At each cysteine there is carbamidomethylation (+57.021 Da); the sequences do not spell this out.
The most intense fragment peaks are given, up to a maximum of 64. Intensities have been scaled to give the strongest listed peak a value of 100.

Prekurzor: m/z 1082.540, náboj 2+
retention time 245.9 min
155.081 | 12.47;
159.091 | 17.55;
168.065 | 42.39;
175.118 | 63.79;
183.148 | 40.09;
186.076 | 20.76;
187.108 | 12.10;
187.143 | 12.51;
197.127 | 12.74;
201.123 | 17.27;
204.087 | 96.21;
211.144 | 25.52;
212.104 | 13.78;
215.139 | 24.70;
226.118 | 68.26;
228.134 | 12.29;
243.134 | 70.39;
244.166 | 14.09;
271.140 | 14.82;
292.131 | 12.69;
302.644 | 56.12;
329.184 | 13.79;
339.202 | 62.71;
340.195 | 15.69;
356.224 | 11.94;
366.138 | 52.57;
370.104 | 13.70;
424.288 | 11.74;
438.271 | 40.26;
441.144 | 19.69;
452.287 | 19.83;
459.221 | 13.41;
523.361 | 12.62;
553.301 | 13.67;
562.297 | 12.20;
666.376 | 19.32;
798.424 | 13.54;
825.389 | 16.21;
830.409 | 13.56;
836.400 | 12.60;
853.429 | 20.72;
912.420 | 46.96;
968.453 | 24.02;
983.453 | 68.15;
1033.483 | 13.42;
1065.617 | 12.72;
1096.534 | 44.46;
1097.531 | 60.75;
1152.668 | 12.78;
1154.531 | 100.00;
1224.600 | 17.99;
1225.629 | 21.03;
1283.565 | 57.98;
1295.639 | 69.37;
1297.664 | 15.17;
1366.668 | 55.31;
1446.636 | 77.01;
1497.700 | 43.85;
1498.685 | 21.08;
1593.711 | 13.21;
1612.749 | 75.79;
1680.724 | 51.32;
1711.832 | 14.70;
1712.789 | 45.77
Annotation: 175.118: y1 +R; 825.389: y7; 912.420: y8 +S; 983.453: y9 +A; 1096.534: y10 +I; 1224.600: y11 +Q; 1295.639: y12 +A; 1366.668: y13 +A; 1497.700: y14 +M; 1612.749: y15 +D; 1711.832: y16 +V; 211.144: b2 +LP; 339.202: b3 +Q; 452.287: b4 +L; 666.376: b6 +VD; 968.453: y18-17(2+); 183.148: a2; 424.288: a4; 271.140: internal AAQ; 438.271: internal PQLV; 1097.531: y10 iso1
Peptide matches:
  LPQLVDMAAQIASGMAYVER isolated at M+1 [0.90]
Formula: C94H155N25O29S2
Calculated monoisotopic mass: 2162.0864 Da
Share of listed intensity explained: 41%
Residues the ladder does not order: L1-P2, G14-E19

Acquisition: organism=Homo sapiens. Sample details: strain: OVISE; material: cultured cells; genotype: ARID1A mutant with tet-inducible wild-type ARID1A; treatment: vehicle (DMSO); time: 96 h; medium: RPMI 1640 with 10% fetal calf serum. The protease used was trypsin. Fragmentation by HCD.